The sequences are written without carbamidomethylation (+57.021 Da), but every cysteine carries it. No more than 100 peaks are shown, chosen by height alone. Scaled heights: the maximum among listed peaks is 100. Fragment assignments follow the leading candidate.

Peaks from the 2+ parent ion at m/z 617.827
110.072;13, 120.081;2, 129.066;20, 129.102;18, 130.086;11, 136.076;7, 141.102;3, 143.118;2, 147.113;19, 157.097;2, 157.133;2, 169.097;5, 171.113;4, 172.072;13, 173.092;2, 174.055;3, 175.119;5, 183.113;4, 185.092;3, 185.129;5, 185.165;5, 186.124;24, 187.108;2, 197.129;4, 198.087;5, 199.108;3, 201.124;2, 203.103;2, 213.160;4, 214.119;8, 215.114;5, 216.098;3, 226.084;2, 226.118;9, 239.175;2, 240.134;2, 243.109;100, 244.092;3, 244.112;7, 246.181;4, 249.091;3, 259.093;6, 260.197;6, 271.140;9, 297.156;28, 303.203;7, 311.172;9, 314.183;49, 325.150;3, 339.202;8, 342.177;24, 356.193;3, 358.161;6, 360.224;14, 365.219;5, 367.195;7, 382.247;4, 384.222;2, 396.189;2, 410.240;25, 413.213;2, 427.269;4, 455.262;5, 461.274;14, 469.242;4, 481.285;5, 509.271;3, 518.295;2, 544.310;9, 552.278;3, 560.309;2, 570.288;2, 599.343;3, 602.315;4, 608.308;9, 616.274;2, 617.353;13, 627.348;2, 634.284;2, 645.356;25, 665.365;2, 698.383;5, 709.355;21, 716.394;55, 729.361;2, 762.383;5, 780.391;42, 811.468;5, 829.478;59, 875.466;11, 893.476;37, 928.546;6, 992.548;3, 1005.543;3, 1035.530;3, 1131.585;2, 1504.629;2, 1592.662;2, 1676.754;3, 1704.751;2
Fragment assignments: 147.11 y1 +K | 246.18 y2 +V | 303.20 y3 +G | 360.22 y4 +G | 461.27 y5 +T | 608.31 y6 +M[Oxidation] | 709.36 y7 +T | 780.39 y8 +A | 893.48 y9 +L | 992.55 y10 +V | 129.07 b2 +AG | 243.11 b3 +N | 342.18 b4 +V | 455.26 b5 +L | 627.35 b7 +AT | 129.10 y1-H2O | 130.09 y1-NH3 | 544.31 y6-CH4SO | 645.36 y7-CH4SO | 716.39 y8-CH4SO | 762.38 y8-H2O | 829.48 y9-CH4SO | 875.47 y9-H2O | 928.55 y10-CH4SO | 226.08 b3-NH3 | 325.15 b4-NH3 | 509.27 b6-NH3 | 215.11 a3 | 314.18 a4 | 427.27 a5 | 198.09 int TGG-H2O | 214.12 int GGV | 216.10 int TGG | 271.14 int GNV | 384.22 int GNVL | 244.11 b3 isotope
Ranking:
1) AGNVLATM[Oxidation]TGGVK | confident, 99%
Modified residues: oxidation on M8
Molecular formula: C51H91N15O18S
Monoisotopic mass: 1233.6387 Da
Cleavages seen: 11 of 12
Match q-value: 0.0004
Observed mass: 1233.639 Da

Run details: Species listed for the study: Spodoptera frugiperda and Trichoplusia ni. Conditions of this sample: strain: Sf21; material: cells; extract: tryptic peptides, high pH reversed-phase prefractionated; method: MaxQuant Andromeda peak list, HCD FTMS. Digestion enzyme: trypsin. Multiply charged fragments may be listed at their singly charged m/z, since the data were charge-deconvoluted.